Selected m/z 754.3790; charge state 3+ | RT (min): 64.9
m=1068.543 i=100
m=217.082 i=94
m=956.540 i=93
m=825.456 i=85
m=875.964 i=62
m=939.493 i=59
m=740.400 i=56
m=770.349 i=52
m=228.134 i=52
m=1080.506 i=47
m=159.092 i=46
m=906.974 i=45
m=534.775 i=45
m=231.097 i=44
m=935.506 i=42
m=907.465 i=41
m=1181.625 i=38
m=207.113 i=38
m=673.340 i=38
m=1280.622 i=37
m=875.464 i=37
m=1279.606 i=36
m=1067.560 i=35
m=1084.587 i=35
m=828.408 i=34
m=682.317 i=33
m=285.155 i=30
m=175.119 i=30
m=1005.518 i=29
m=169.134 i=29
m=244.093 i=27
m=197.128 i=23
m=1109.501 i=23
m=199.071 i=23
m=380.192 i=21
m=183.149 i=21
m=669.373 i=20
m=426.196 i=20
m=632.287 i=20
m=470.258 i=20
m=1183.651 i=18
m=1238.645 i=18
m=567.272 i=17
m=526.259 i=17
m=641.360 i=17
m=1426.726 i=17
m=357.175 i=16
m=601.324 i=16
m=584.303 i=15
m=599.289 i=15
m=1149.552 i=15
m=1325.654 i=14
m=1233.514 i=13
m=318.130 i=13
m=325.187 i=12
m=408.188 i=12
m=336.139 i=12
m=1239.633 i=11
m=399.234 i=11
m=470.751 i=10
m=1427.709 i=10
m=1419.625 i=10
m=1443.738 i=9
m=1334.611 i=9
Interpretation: AGAAGRDLLNELGSTKEELTES 0.90
Chemical formula: C93H157N27O38; Mass error: -1.4 ppm; Explained intensity: 31%; Backbone bonds with an ion: 8 of 21; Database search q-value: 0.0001; Source protein: WD repeat-containing protein 11 (Wdr11, Q8K1X1); Measured neutral mass: 2260.115 Da
Fragment matches:
m=1068.543 i=100 = b11
m=217.082 i=94 = y2-18
m=956.540 i=93 = n/a
m=825.456 i=85 = b9
m=875.964 i=62 = n/a
m=939.493 i=59 = b10
m=740.400 i=56 = n/a
m=770.349 i=52 = n/a
m=228.134 i=52 = n/a
m=1080.506 i=47 = y10
m=159.092 i=46 = n/a
m=906.974 i=45 = n/a
m=534.775 i=45 = b11(2+)
m=231.097 i=44 = n/a
m=935.506 i=42 = n/a
m=907.465 i=41 = n/a
m=1181.625 i=38 = b12
m=207.113 i=38 = n/a
m=673.340 i=38 = n/a
m=1280.622 i=37 = n/a
m=875.464 i=37 = n/a
m=1279.606 i=36 = n/a
m=1067.560 i=35 = n/a
m=1084.587 i=35 = n/a
m=828.408 i=34 = n/a
m=682.317 i=33 = n/a
m=285.155 i=30 = n/a
m=175.119 i=30 = n/a
m=1005.518 i=29 = b20-17(2+)
m=169.134 i=29 = n/a
m=244.093 i=27 = n/a
m=197.128 i=23 = n/a
m=1109.501 i=23 = n/a
m=199.071 i=23 = n/a
m=380.192 i=21 = n/a
m=183.149 i=21 = n/a
m=669.373 i=20 = n/a
m=426.196 i=20 = n/a
m=632.287 i=20 = n/a
m=470.258 i=20 = b10(2+)
m=1183.651 i=18 = n/a
m=1238.645 i=18 = b13
m=567.272 i=17 = n/a
m=526.259 i=17 = b11-17(2+)
m=641.360 i=17 = n/a
m=1426.726 i=17 = b15
m=357.175 i=16 = int LNE
m=601.324 i=16 = n/a
m=584.303 i=15 = n/a
m=599.289 i=15 = b7
m=1149.552 i=15 = n/a
m=1325.654 i=14 = n/a
m=1233.514 i=13 = n/a
m=318.130 i=13 = y3-18
m=325.187 i=12 = n/a
m=408.188 i=12 = n/a
m=336.139 i=12 = y3
m=1239.633 i=11 = n/a
m=399.234 i=11 = n/a
m=470.751 i=10 = n/a
m=1427.709 i=10 = n/a
m=1419.625 i=10 = n/a
m=1443.738 i=9 = n/a
m=1334.611 i=9 = n/a

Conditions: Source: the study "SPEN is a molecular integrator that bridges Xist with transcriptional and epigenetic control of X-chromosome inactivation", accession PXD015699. Source species: Mus musculus. Recorded for this sample: material: nuclear extract; extract: GFP-trap immunoprecipitate. The protein sample was treated with trypsin for digestion. Fragmentation: HCD; instrument: Q Exactive HF-X.